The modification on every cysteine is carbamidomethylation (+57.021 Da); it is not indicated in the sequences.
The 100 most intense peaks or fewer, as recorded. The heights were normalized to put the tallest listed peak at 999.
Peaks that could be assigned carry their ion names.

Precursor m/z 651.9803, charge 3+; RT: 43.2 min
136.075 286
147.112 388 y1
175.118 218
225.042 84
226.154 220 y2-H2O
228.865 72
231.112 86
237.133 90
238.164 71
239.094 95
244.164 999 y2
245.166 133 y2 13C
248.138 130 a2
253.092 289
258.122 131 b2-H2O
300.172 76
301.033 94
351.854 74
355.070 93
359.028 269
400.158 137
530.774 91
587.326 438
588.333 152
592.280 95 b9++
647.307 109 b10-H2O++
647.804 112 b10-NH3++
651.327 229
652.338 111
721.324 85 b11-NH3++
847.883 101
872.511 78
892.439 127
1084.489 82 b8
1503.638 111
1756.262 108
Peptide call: QFVHDRDWVQFHDPK
Assignment confidence: 0.90
Modifications: none; Formula: C90H124N26O24; Calculated mass: 1952.9282 Da; Precursor error: -4.7 ppm; Share of listed intensity explained: 41%; Cleavages seen: 4 of 14; Source protein: MazG nucleotide pyrophosphohydrolase (NITMOv2_3338, A0A0K2GFK4); Position in protein: 13-27; Protein's organism: Nitrospira moscoviensis

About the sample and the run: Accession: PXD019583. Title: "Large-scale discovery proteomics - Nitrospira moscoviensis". Material from Nitrospira moscoviensis was analysed. Sample details: run type: fraction series; strain: M-1; genome: NZ_CP011801.1; material: cells; medium: NOB mineral salts medium with nitrite; setting: membrane bioreactor, steady state; extract: soluble protein fraction, high pH reversed-phase fractionated; fraction: high pH fraction 6. Digest: trypsin. Which instrument? Q Exactive.